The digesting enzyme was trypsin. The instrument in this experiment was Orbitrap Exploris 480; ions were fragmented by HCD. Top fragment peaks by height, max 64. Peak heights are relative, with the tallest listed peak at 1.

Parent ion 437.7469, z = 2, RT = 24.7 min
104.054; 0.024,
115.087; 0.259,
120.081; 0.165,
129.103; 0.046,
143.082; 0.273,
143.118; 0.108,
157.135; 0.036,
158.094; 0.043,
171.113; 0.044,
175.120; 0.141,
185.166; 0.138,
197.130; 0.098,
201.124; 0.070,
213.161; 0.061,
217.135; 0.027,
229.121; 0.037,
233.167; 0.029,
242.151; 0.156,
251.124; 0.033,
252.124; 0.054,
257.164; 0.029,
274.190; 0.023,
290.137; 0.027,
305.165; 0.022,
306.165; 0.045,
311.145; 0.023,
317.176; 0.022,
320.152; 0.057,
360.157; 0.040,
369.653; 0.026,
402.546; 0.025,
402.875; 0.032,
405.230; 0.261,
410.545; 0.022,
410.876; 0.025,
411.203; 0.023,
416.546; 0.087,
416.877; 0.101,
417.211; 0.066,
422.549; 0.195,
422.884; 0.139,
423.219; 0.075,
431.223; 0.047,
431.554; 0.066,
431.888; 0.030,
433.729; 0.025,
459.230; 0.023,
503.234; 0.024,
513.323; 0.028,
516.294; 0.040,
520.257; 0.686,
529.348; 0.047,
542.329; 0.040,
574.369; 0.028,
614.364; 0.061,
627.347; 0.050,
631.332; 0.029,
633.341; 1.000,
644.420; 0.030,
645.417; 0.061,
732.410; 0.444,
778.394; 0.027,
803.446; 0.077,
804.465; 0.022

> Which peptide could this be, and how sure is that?
* AAVLDMVR (near certain)

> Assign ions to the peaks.
y(1) at 175.120 | y(2) at 274.190 | y(3) at 405.230 | y(4) at 520.257 | y(5) at 633.341 | y(5)^2+ at 317.176 | y(6) at 732.410 | y(7) at 803.446 | b(2) at 143.082 | b(3) at 242.151 | y(1)-17 at 158.094 | y(2)-17 at 257.164 | y(4)-17 at 503.234 | a(2) at 115.087 | int. AV-28 at 143.118 | int. AV at 171.113 | int. VL-28 at 185.166 | int. LD-28 at 201.124 | int. VL at 213.161 | int. LD at 229.121 | int. LDM at 360.157 | int. VLDM at 459.230 | immonium M at 104.054

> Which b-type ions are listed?
b2 and b3.

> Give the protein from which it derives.
Acetaldehyde dehydrogenase (GFC01_10180, A0A6N7IST6, Desulfofundulus thermobenzoicus), residues 218 to 225 (other genes whose proteins hold it: 1).

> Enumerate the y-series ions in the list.
y1, y2, y3, y4, y5, y6 and y7.

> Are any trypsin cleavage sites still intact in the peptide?
It has none.